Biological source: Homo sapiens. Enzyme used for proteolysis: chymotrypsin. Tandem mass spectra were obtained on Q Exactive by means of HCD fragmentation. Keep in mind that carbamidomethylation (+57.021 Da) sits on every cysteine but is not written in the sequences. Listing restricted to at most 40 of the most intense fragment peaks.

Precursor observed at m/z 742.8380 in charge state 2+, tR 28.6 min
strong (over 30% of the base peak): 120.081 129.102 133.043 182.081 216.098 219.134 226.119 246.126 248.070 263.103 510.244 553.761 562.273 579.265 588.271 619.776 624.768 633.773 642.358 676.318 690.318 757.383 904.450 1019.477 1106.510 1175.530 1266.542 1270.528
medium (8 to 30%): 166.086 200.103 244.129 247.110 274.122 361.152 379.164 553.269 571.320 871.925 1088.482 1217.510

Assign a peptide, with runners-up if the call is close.
#1 DKKAQADFDSCIS (0.98)

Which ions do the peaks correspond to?
imm F 120.081; imm C(cam) 133.043; internal AQ 200.103; y2 219.134; b2-H2O 226.119; b2 244.129; internal CI-CO 246.126; internal SC 248.070; internal DF 263.103; internal CI 274.122; y3-H2O 361.152; y3 379.164; b9²⁺ 510.244; b10²⁺ 553.761; b5 571.320; b11-H2O²⁺ 624.768; b11²⁺ 633.773; b6 642.358; y12-H2O²⁺ 676.318; b12²⁺ 690.318; b7 757.383; b8 904.450; b9 1019.477; b10 1106.510; b11 1266.542

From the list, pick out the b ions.
b2, b5, b6, b7, b8, b9, b10, b11 and b12.